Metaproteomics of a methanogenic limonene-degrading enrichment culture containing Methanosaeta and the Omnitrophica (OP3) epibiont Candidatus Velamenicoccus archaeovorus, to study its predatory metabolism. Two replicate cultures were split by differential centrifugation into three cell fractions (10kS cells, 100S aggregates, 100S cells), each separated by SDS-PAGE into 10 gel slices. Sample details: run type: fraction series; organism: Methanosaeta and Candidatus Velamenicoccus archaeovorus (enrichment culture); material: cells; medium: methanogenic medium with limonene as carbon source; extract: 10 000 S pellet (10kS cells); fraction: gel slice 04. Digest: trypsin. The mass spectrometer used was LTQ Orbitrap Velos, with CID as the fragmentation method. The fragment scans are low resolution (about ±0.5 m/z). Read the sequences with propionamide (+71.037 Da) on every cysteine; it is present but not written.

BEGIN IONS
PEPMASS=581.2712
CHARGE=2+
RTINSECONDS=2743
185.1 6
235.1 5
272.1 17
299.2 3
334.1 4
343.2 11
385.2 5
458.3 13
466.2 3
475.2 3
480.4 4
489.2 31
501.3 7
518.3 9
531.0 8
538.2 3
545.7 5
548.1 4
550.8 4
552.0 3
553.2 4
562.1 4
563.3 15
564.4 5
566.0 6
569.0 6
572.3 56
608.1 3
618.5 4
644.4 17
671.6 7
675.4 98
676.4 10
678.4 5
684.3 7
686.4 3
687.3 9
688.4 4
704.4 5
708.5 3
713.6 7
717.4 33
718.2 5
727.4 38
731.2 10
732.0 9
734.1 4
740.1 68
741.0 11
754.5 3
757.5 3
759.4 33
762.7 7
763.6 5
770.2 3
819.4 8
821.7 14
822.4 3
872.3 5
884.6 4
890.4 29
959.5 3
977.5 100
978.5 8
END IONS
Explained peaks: {"y(3)": 343.2, "y(4)": 458.3, "y(5)": 644.4, "y(6)": 759.4, "y(8)": 977.5, "y(8)++": 489.2, "b(2)": 185.1, "b(5)": 518.3, "b(6)": 704.4, "b(7)": 819.4, "b(4)-H2O": 385.2, "b(6)-H2O": 686.4, "b(6)-NH3": 687.3, "y(2) or b(3)": 272.1, "y(7) or b(8)": 890.4, "p-H2O++": 572.3, "b(6)-NH3 M+1": 688.4, "y(8) M+1": 978.5}
ID: AISMDWDAPR
Confidence: 0.99
Calculated mass: 1160.5284 Da
Precursor mass error: -0.5 ppm
Matched intensity: 44%
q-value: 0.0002
Neutral mass: 1160.528 Da